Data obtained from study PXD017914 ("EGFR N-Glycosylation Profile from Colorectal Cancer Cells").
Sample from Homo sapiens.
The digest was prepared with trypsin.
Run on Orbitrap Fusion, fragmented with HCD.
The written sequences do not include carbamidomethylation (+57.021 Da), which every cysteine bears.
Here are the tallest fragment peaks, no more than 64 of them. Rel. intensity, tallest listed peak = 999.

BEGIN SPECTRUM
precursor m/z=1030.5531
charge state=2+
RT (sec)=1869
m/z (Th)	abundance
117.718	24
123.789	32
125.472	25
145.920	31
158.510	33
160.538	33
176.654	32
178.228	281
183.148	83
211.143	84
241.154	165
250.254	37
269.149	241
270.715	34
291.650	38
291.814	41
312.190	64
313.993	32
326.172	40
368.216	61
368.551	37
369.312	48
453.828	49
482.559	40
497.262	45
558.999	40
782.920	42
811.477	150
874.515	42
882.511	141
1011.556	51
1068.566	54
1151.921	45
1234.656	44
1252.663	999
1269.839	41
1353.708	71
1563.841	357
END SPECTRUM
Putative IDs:
#1 (+26)-ELVEPLTPSGEAPNQALLR (90%)
PTMs: an acetaldehyde adduct on the N-terminus
Intensity explained: 72%
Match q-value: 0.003
Taxon: Homo sapiens
Measured neutral mass: 2059.092 Da
Stretches of unproven order: E1-L2, P5-L6, P8-S9, P13-R19
Fragment ions: int(PL-CO) = 183.15, int(PL) = 211.14, a(2) = 241.15, b(2) = 269.15, int(PLT) = 312.19, int(VEP) = 326.17, b(3) = 368.22, b(4) = 497.26, y(7) = 811.48, y(8) = 882.51, y(9) = 1011.56, y(10) = 1068.57, y(12)-H2O = 1234.66, y(12) = 1252.66, y(13) = 1353.71, y(15) = 1563.84